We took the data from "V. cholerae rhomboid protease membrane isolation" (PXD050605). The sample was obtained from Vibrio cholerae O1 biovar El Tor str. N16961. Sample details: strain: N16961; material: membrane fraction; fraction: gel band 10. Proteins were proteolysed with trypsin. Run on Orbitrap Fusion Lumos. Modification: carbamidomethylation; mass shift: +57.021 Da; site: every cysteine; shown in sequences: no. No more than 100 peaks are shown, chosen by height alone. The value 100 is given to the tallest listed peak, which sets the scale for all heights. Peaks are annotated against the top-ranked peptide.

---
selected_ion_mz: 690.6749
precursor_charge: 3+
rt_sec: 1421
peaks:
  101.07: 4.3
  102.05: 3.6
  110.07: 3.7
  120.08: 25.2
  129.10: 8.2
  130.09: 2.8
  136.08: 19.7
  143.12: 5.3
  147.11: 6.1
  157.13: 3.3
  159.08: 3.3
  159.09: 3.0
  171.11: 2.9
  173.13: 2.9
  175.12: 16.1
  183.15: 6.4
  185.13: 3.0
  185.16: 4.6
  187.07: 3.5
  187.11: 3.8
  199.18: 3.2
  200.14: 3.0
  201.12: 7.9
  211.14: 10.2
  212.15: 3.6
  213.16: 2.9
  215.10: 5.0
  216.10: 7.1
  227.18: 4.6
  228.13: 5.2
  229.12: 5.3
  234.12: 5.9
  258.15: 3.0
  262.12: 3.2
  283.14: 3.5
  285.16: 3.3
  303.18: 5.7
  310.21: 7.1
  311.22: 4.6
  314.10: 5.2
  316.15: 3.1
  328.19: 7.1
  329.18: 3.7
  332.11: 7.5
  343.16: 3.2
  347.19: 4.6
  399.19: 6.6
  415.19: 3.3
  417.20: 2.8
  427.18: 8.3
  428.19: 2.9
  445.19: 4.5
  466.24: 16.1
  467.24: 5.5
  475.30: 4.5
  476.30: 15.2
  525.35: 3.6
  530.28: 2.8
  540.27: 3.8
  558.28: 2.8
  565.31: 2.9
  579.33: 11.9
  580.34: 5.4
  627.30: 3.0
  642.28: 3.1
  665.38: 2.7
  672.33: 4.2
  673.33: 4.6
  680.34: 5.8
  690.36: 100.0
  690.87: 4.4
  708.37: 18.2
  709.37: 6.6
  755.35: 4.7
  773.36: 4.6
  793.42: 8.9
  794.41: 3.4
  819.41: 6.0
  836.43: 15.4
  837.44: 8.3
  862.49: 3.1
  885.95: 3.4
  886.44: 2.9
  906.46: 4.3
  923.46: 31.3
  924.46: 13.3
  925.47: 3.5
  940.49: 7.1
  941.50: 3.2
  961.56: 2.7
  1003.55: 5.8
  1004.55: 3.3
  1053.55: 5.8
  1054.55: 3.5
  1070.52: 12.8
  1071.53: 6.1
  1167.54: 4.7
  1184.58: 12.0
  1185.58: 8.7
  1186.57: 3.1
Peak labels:
* 175.12 = y1
* 303.18 = y2
* 466.24 = y3
* 579.33 = y4
* 708.37 = y5
* 836.43 = y6
* 923.46 = y7
* 1070.52 = y8
* 1184.58 = y9
* 332.11 = b3
* 445.19 = b4
* 558.28 = b5
* 819.41 = y6-NH3
* 1167.54 = y9-NH3
* 314.10 = b3-H2O
* 427.18 = b4-H2O
* 540.27 = b5-H2O
* 627.30 = b6-H2O
* 755.35 = b8-H2O
* 102.05 = a1
* 417.20 = a4
* 530.28 = a5
* 143.12 = int. GI-CO
* 159.08 = int. SA
* 171.11 = int. GI
* 173.13 = int. LS-CO
* 199.18 = int. LL-CO
* 200.14 = int. IN-CO
* 201.12 = int. LS
* 216.10 = int. SQ
* 227.18 = int. LL
* 228.13 = int. IN
* 229.12 = int. DL
* 234.12 = int. NF-CO
* 262.12 = int. NF
* 285.16 = int. GIN
* 316.15 = int. SDL
* 329.18 = int. LSAG
* 101.07 = Imm-Q
* 120.08 = Imm-F
* 136.08 = Imm-Y
* 428.19 = b4-H2O isotope
* 467.24 = y3 isotope
* 709.37 = y5 isotope
* 837.44 = y6 isotope
* 924.46 = y7 isotope
* 925.47 = y7 2nd isotope
* 1071.53 = y8 isotope
* 1185.58 = y9 isotope
* 1186.57 = y9 2nd isotope
Matches: {"ESDLLSAGINFSQELYQR": 0.99}
Modifications: none; Formula: C90H140N24O32; Precursor error: -1.8 ppm; Share of listed intensity explained: 53%; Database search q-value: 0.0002; Protein: Outer membrane protein TolC (tolC, Q9K2Y1); Protein positions: 81-98; Protein's organism: Vibrio cholerae; Stretches of unproven order: E1-D3, S6-I9